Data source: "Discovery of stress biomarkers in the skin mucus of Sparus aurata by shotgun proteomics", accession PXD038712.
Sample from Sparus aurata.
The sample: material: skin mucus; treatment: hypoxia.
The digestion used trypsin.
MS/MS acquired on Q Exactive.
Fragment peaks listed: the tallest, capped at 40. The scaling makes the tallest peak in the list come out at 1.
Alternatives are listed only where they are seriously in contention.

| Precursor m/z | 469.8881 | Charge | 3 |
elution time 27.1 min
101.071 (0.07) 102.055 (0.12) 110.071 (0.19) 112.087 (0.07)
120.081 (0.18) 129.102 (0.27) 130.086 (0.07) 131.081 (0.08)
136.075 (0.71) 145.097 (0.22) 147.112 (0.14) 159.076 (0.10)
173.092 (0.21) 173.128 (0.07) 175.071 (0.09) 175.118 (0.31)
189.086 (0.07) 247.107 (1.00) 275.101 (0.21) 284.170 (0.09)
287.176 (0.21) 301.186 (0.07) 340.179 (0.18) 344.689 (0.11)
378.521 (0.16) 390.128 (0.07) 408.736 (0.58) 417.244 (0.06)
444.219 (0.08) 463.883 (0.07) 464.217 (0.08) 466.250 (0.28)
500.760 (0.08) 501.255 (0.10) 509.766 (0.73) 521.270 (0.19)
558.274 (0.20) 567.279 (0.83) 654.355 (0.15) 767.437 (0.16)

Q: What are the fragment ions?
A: 175.118: y1, 417.244: y3, 287.176: y4^2, 344.689: y5^2, 408.736: y6^2, 466.250: y7^2, 509.766: y8^2, 340.179: y8^3, 567.279: y9^2, 378.521: y9^3, 275.101: b2, 390.128: b3, 500.760: y8-H2O^2, 501.255: y8-NH3^2, 558.274: y9-H2O^2, 247.107: a2, 463.883: prec-H2O^3, 101.071: Q immonium, 102.055: E immonium, 112.087: R-NH3 immonium, 136.075: Y immonium, 464.217: prec-H2O^3 iso1

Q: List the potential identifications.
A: (pyro)-QYDSDKDRLER
Probability: 99%